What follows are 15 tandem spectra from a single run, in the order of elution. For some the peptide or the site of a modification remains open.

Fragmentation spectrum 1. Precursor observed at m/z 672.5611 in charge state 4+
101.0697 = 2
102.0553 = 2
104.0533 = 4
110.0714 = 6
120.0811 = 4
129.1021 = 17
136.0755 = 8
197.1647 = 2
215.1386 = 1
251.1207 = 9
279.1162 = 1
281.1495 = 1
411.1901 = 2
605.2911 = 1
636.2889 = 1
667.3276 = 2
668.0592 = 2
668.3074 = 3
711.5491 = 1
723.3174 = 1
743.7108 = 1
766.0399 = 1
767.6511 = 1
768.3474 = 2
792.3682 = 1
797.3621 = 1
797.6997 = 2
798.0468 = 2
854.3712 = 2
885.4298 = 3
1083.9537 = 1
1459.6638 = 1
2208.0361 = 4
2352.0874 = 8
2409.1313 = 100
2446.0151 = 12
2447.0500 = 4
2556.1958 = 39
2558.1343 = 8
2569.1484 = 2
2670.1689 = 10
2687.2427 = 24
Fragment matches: {"Q immonium": 101.0697, "E immonium": 102.0553, "H immonium": 110.0714, "Y immonium": 136.0755, "y2": 281.1495, "parent-H2O⁴⁺": 668.0592, "parent-NH3⁴⁺": 668.3074, "y19³⁺": 723.3174, "y14-H2O²⁺": 854.3712, "y7": 885.4298, "y21": 2446.0151}
Best match: KIYDGGARTEDDEQSHPTKYDYV
Match confidence: weak
Observed mass: 2686.215 Da

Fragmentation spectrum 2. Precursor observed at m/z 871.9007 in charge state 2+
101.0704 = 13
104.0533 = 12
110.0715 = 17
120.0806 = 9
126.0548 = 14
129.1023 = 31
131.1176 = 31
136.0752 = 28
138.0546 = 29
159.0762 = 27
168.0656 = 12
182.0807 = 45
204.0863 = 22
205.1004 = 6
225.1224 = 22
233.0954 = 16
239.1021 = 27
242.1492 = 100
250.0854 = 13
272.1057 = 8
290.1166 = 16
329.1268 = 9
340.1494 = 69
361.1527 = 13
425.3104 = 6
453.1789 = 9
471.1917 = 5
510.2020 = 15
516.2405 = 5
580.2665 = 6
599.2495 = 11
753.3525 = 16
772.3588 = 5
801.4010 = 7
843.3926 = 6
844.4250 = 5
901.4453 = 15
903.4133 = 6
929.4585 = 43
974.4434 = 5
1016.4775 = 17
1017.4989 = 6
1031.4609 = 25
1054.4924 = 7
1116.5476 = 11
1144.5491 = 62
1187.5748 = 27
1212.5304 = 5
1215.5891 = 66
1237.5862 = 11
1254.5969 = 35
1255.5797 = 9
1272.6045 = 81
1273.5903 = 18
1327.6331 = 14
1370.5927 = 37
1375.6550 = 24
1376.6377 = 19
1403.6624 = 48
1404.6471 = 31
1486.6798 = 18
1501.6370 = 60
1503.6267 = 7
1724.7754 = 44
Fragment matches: {"Q immonium": 101.0704, "M immonium": 104.0533, "Y immonium": 136.0752, "int(GT)": 159.0762, "y1": 182.0807, "int(MT-CO)": 205.1004, "b2-NH3": 225.1224, "int(MT)": 233.0954, "y2": 239.1021, "b2": 242.1492, "int(MGT-H2O)": 272.1057, "int(MGT)": 290.1166, "y3": 340.1494, "int(AGMT)": 361.1527, "y4-H2O": 453.1789, "y4": 471.1917, "y5-H2O": 510.2020, "y6": 599.2495, "b16-H2O²⁺": 772.3588, "b7": 801.4010, "b9": 929.4585, "b10": 1016.4775, "a11": 1116.5476, "b11": 1144.5491, "y12": 1212.5304, "b12": 1215.5891, "b13-H2O": 1254.5969, "b13-NH3": 1255.5797, "b13": 1272.6045, "y14": 1370.5927, "a14": 1375.6550, "b14": 1403.6624, "b15-H2O": 1486.6798, "y15": 1501.6370}
Best match: LQMGTNRGASQAGMTGY
Match confidence: very strong
Chemical formula: C70H115N23O25S2
Matched intensity: 68%
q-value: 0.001
Protein: Transgelin-2 (Tagln2, Q9WVA4)
Taxon: Mus musculus
Observed mass: 1741.787 Da

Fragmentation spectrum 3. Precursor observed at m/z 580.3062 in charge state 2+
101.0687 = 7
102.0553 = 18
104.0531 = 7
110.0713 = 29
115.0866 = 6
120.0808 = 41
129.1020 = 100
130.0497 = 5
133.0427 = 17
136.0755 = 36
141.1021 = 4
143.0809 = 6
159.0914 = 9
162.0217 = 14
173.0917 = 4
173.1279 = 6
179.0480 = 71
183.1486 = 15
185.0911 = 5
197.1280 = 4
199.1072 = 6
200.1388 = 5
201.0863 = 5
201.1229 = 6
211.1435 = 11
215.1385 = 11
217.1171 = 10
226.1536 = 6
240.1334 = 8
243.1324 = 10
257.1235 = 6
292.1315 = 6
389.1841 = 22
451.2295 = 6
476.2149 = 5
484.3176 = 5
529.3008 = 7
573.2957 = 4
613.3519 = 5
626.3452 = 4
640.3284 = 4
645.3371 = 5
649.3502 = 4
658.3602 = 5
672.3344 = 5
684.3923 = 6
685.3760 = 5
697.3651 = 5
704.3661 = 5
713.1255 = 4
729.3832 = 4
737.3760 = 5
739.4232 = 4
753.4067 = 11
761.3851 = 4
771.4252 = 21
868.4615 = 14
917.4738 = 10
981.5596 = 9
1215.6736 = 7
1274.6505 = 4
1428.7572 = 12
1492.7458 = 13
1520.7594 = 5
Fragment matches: {"E immonium": 102.0553, "C(cam) immonium": 133.0427, "y1": 179.0480, "a2": 215.1385, "b2": 243.1324, "y2": 292.1315, "y3": 389.1841, "y4": 476.2149, "b4": 484.3176, "b5": 613.3519, "b6": 684.3923, "b7-H2O": 753.4067, "b7": 771.4252, "b8": 868.4615, "y8": 917.4738, "b9": 981.5596}
Best match: IEKIEASPIC[Carbamidomethyl]
Match confidence: weak
Lower-ranked matches: IEKIEASPLC[Carbamidomethyl] [weak]
The sequence fits with Ile and with Leu.
Observed mass: 1158.598 Da

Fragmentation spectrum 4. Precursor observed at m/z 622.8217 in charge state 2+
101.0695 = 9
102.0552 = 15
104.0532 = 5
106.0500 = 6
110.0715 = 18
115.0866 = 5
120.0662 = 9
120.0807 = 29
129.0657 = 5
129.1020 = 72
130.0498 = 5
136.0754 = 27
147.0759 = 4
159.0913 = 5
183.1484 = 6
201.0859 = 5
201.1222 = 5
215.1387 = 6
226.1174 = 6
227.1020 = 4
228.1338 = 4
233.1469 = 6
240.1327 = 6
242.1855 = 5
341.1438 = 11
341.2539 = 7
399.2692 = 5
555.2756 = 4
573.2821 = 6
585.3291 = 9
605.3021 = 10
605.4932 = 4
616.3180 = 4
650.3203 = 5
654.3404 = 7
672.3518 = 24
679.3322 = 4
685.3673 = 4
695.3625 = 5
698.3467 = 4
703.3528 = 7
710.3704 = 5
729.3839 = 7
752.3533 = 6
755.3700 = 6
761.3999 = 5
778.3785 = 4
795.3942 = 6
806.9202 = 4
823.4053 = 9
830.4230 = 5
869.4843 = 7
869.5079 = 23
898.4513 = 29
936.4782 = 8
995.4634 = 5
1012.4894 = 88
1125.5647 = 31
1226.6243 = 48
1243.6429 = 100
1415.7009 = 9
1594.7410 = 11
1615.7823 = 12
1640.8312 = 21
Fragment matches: {"y1-H2O": 102.0552, "y1": 120.0662, "y2-H2O": 215.1387, "y2": 233.1469, "b2": 242.1855, "int(PEN)": 341.1438, "b3": 341.2539, "y5-H2O": 555.2756, "y5": 573.2821, "b5": 585.3291, "b6-H2O": 654.3404, "b6": 672.3518, "b8": 898.4513, "b9-NH3": 995.4634, "b9": 1012.4894, "b10": 1125.5647}
Best match: KLVDESPENLT
Match confidence: very strong
Chemical formula: C53H89N13O21
Matched intensity: 31%
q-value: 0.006
Protein: Odorant-binding protein 1a (Obp1a, Q9D3H2)
Taxon: Mus musculus
Observed mass: 1243.629 Da

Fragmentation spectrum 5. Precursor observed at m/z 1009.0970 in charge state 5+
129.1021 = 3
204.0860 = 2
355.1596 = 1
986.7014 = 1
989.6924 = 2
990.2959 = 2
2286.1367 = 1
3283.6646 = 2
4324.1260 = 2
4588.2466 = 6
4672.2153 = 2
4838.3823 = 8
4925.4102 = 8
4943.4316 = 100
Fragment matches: -
Best match: no peptide assigned
Observed mass: 5040.449 Da

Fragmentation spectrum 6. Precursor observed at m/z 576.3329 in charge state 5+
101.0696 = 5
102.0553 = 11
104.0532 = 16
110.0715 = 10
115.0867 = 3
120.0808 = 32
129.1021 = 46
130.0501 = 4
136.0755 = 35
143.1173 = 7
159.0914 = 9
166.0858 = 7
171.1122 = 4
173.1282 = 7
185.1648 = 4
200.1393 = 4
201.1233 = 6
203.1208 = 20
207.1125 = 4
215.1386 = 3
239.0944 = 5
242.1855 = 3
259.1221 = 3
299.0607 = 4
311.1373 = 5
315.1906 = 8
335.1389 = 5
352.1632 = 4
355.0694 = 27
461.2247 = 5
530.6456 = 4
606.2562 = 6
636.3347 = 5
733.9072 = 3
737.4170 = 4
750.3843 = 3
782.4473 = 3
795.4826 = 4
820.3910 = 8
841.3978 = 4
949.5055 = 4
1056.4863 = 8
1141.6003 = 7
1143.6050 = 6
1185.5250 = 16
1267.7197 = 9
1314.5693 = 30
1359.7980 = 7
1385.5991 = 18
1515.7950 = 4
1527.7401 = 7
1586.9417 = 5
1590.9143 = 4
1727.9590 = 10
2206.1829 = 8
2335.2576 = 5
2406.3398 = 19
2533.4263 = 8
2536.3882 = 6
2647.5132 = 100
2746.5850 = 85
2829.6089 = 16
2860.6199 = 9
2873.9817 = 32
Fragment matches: {"E immonium": 102.0553, "M immonium": 104.0532, "H immonium": 110.0715, "F immonium": 120.0808, "int(GI-CO)": 143.1173, "W immonium": 159.0914, "y1": 166.0858, "int(GI)": 171.1122, "int(KA)": 200.1393, "a2": 203.1208, "int(LK)": 242.1855, "y2": 352.1632, "b14³⁺": 530.6456, "y10-NH3²⁺": 636.3347, "y6": 820.3910, "y21²⁺": 1267.7197, "y20": 2406.3398, "y22": 2647.5132, "y23": 2746.5850}
Best match: MVLKAKGIRHEVININLKNKPEWF
Match confidence: strong
Chemical formula: C133H217N37O32S
Matched intensity: 46%
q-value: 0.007
Protein: Glutathione S-transferase omega-1 (Gsto1, O09131)
Taxon: Mus musculus
Observed mass: 2876.628 Da

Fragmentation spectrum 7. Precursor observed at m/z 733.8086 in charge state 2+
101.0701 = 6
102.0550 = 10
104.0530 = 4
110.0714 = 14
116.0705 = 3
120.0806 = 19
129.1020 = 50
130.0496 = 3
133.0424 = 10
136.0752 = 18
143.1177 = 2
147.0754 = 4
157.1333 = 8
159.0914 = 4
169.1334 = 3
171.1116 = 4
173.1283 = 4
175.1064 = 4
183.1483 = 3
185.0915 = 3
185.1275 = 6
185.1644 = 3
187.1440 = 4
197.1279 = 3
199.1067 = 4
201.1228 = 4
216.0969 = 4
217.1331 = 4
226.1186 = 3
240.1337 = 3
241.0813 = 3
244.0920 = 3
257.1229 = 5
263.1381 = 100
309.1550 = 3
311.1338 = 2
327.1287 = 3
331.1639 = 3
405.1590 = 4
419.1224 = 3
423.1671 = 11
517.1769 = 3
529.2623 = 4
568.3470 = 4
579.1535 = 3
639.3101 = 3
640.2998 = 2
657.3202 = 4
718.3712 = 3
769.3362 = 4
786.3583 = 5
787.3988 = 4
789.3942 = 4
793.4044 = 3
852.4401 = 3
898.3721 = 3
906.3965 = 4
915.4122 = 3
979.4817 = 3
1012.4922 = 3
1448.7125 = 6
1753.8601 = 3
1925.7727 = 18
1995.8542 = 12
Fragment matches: {"Q immonium": 101.0701, "E immonium": 102.0550, "F immonium": 120.0806, "C(cam) immonium": 133.0424, "a2": 157.1333, "b2": 185.1275, "y2": 263.1381, "y3-H2O": 405.1590, "int(EEC[Carbamidomethyl])": 419.1224, "y3": 423.1671, "b5": 529.2623, "b6-H2O": 639.3101, "b6-NH3": 640.2998, "b6": 657.3202, "b7-NH3": 769.3362, "b7": 786.3583, "b8-NH3": 898.3721, "b8": 915.4122}
Best match: AIENTQEEEC[Carbamidomethyl]PF
Match confidence: very strong
Chemical formula: C61H91N15O25S
Matched intensity: 45%
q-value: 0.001
Protein: Trefoil factor 1 (Tff1, Q08423)
Taxon: Mus musculus
Observed mass: 1465.603 Da

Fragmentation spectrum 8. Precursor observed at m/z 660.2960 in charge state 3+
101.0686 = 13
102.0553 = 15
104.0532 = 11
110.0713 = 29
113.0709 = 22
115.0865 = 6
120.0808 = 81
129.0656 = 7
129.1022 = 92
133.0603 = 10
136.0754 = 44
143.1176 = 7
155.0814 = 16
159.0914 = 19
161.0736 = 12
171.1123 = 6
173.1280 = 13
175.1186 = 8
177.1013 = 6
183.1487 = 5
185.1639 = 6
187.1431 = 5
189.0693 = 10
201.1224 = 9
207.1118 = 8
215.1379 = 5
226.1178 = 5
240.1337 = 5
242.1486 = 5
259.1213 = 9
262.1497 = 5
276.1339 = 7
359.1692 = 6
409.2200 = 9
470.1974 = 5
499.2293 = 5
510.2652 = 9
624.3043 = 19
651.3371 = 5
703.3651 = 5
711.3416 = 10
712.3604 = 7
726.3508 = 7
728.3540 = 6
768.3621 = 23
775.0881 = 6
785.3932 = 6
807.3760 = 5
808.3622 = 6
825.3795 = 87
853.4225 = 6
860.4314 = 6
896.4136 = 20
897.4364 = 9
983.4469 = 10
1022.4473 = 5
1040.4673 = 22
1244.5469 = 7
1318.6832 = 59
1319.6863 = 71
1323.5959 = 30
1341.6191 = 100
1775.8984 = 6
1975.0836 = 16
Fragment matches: {"M immonium": 104.0532, "F immonium": 120.0808, "int(AG)": 129.0656, "int(PG)": 155.0814, "a2": 161.0736, "y1": 175.1186, "b2": 189.0693, "int(QP)": 226.1178, "y2": 262.1497, "int(FQ)": 276.1339, "int(PGFG)": 359.1692, "y3": 409.2200, "y4": 510.2652, "y5": 624.3043, "y6": 711.3416, "y15-H2O²⁺": 726.3508, "y7": 768.3621, "y8-H2O": 807.3760, "y8-NH3": 808.3622, "y8": 825.3795, "y9": 896.4136, "y10": 983.4469, "y11-H2O": 1022.4473, "y11": 1040.4673, "y13": 1244.5469, "y14-H2O": 1323.5959, "y14": 1341.6191}
Best match: GMSSFQPGFGSAGGSNTFSR
Match confidence: very strong
Chemical formula: C84H123N25O29S
Matched intensity: 49%
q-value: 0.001
Protein: Keratin, type II cytoskeletal 8 (Krt8, P11679)
Taxon: Mus musculus
Observed mass: 1977.866 Da

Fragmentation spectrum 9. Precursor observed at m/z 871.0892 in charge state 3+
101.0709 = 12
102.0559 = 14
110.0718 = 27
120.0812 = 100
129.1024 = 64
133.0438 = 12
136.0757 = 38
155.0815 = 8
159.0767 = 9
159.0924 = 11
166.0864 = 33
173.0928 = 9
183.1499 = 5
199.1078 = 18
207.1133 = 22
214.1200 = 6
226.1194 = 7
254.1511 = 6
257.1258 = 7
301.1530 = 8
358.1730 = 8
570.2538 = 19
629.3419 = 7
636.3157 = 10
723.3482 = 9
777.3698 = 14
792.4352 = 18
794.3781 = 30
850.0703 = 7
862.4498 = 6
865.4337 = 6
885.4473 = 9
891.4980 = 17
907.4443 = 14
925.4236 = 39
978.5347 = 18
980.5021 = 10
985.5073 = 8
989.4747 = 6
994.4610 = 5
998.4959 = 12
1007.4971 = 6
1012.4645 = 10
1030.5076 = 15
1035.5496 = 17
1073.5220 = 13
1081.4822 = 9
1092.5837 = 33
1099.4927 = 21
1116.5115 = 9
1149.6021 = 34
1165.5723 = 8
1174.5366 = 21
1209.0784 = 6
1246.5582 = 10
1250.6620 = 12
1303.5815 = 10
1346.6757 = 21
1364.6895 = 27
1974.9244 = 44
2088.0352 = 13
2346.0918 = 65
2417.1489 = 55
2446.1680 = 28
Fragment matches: -
Best match: no reliable match
Observed mass: 2610.246 Da

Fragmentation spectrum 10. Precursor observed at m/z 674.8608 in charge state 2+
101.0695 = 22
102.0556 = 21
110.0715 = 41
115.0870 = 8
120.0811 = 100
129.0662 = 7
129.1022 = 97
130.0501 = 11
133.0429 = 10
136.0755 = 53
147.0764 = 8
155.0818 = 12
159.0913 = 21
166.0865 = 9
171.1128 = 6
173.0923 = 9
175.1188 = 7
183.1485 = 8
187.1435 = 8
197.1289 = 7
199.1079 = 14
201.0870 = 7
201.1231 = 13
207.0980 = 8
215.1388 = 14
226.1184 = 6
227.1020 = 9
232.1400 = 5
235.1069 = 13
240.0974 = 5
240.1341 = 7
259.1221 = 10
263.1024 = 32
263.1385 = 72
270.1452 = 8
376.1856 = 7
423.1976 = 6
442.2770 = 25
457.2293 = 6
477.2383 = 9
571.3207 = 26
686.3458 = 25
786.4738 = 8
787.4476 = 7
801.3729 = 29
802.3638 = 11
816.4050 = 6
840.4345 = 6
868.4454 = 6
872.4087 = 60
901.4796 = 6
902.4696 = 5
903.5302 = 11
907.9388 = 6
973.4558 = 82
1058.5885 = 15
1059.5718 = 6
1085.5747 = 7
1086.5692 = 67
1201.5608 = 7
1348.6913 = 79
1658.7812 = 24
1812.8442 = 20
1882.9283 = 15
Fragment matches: -
Best match: no peptide assigned
Observed mass: 1347.707 Da

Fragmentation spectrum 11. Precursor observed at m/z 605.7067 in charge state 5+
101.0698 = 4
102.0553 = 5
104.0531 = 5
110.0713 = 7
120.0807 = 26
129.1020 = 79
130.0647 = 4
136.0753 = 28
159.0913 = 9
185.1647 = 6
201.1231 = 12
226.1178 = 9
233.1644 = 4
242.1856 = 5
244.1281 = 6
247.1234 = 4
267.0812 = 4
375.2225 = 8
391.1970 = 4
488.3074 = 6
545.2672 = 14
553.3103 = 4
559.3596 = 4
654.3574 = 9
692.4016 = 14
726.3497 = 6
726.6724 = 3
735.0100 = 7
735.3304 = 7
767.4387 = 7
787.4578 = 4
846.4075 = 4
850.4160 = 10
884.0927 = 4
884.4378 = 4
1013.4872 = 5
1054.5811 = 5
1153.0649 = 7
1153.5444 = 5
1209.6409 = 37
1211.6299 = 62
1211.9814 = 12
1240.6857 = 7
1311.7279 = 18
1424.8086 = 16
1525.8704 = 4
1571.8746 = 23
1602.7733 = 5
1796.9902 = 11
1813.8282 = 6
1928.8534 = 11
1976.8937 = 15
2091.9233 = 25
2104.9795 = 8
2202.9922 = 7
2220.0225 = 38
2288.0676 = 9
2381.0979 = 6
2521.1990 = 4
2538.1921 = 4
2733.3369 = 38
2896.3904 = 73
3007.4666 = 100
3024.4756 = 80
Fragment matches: {"Q immonium": 101.0698, "M immonium": 104.0531, "F immonium": 120.0807, "Y immonium": 136.0753, "y3": 375.2225, "y4": 488.3074, "y6": 692.4016, "y7-H2O": 787.4578, "b20³⁺": 846.4075, "b21³⁺": 884.0927, "b15": 1976.8937, "b16": 2104.9795, "b17-NH3": 2202.9922, "b17": 2220.0225, "y22": 2733.3369, "y23": 2896.3904, "parent": 3024.4756}
Best match: KYGLNMC[Carbamidomethyl]RQC[Carbamidomethyl]FRQYAKDIGFIKLD
Match confidence: strong
Chemical formula: C134H210N38O36S3
Matched intensity: 37%
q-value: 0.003
Protein: Small ribosomal subunit protein uS14 (Rps29, P62274)
Taxon: Mus musculus
Observed mass: 3023.497 Da

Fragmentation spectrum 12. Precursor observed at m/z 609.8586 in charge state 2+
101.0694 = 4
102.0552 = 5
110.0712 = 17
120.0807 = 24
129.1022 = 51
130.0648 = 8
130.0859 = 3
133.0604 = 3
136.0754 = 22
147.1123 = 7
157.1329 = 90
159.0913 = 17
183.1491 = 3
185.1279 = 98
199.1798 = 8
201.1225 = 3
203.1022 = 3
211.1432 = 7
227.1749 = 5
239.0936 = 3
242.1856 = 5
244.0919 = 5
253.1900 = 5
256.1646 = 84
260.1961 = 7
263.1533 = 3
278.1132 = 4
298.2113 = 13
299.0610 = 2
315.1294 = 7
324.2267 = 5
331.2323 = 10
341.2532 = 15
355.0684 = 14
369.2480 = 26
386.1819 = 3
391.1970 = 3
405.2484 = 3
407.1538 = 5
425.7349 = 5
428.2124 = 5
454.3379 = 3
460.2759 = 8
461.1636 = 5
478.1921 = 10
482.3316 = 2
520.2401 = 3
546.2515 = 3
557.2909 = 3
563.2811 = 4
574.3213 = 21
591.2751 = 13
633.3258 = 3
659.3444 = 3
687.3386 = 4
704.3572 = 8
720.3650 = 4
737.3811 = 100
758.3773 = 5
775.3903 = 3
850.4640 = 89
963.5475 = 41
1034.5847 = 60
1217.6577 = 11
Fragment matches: {"E immonium": 102.0552, "y1-H2O": 129.1022, "y1-NH3": 130.0859, "Y immonium": 136.0754, "y1": 147.1123, "a2": 157.1329, "b2": 185.1279, "int(LI-CO)": 199.1798, "int(LI)": 227.1749, "y2-H2O": 242.1856, "int(NE)": 244.0919, "b3": 256.1646, "y2": 260.1961, "int(YN)": 278.1132, "int(LAL)": 298.2113, "int(NEA)": 315.1294, "y3": 331.2323, "a4": 341.2532, "b4": 369.2480, "int(IYN)": 391.1970, "int(YNE)": 407.1538, "y7²⁺": 425.7349, "int(NEAL)": 428.2124, "a5": 454.3379, "y4": 460.2759, "int(YNEA)": 478.1921, "b5": 482.3316, "int(IYNE)": 520.2401, "y5-NH3": 557.2909, "y5": 574.3213, "y6": 737.3811, "y7": 850.4640, "y8": 963.5475, "y9": 1034.5847}
Best match: ALALIYNEALK
Match confidence: very strong
Chemical formula: C57H95N13O16
Matched intensity: 81%
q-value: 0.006
Protein: Protein S100-A6 (S100a6, P14069)
Taxon: Mus musculus
Observed mass: 1217.703 Da

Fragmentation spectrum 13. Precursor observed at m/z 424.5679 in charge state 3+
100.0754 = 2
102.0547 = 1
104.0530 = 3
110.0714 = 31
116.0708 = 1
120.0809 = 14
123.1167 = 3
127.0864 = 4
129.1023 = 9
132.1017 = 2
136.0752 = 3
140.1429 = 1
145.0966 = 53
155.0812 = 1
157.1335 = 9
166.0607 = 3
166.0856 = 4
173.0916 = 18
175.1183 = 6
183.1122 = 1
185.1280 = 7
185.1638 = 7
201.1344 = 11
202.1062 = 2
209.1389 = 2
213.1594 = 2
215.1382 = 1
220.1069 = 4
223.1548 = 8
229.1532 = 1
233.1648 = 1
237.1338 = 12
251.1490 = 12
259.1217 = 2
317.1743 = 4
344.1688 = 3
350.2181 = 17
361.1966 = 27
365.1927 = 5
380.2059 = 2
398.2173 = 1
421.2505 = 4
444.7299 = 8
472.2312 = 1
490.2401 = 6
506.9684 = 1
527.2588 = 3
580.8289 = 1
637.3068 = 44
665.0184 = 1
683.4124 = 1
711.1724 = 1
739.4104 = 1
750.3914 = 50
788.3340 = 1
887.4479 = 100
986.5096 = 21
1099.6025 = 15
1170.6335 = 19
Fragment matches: {"E immonium": 102.0547, "H immonium": 110.0714, "F immonium": 120.0809, "a2": 145.0966, "b2-H2O": 155.0812, "int(AI-CO)": 157.1335, "b2": 173.0916, "y1": 175.1183, "int(AI)": 185.1280, "int(IV-CO)": 185.1638, "int(VH-CO)": 209.1389, "int(IV)": 213.1594, "int(HL-CO)": 223.1548, "int(VH)": 237.1338, "int(HL)": 251.1490, "y2-NH3": 344.1688, "int(IVH)": 350.2181, "y2": 361.1966, "int(HLF)": 398.2173, "y3-H2O": 472.2312, "y3": 490.2401, "int(HLFE)": 527.2588, "y4": 637.3068, "y5": 750.3914, "y6": 887.4479, "y7": 986.5096, "y8": 1099.6025, "y9": 1170.6335}
Best match: TAIVHLFEWR
Match confidence: very strong
Chemical formula: C61H90N16O14
Matched intensity: 85%
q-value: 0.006
Observed mass: 1270.682 Da

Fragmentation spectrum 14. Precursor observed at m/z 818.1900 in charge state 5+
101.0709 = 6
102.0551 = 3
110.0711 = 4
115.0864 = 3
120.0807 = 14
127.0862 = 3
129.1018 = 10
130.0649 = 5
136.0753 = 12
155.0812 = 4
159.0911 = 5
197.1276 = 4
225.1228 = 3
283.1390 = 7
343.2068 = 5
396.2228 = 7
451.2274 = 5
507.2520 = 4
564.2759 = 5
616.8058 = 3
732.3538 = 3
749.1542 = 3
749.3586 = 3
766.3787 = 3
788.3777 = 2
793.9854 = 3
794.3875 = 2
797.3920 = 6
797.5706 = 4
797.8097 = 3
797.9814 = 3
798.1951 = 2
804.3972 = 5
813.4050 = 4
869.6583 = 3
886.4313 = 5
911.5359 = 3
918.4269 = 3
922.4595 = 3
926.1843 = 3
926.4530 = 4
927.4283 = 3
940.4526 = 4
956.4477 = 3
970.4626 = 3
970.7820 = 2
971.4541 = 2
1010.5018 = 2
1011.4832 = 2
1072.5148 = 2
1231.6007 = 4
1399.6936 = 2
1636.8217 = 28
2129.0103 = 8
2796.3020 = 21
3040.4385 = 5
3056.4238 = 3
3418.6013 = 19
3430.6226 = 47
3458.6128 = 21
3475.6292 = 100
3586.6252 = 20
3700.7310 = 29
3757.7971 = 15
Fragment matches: -
Best match: unassigned
Observed mass: 4085.914 Da

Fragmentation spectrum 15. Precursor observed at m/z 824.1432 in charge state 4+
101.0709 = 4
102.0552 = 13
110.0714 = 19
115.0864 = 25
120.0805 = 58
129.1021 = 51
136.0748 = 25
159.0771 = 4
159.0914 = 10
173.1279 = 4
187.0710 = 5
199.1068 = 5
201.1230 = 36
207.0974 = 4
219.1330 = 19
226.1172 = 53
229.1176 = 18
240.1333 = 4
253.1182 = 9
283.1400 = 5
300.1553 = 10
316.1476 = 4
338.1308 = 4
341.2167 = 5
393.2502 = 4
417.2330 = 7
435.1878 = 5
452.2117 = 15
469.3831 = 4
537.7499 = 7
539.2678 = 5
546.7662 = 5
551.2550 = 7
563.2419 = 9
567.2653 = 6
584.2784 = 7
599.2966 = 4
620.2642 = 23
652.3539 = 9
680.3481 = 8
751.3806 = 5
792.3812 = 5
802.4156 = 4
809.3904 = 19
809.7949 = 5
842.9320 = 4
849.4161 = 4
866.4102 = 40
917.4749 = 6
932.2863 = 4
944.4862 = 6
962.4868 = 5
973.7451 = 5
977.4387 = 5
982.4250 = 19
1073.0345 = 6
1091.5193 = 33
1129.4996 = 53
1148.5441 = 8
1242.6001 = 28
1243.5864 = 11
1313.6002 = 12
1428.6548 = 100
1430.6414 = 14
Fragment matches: -
Best match: unknown
Observed mass: 3292.544 Da

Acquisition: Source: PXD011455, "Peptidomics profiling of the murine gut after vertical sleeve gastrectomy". Derived from Mus musculus. Tissue homogenised in 6M guanidine HCl, proteins precipitated with 80% acetonitrile, HLB micro-elution SPE, reduction and alkylation; nano and normal flow LC-MS/MS on Ultimate 3000 with Q Exactive Plus, data-dependent acquisition, intact peptide search. Sample conditions: extract: 80% acetonitrile supernatant, HLB solid phase extraction, reduced and alkylated peptides. No protease was used to prepare these peptides.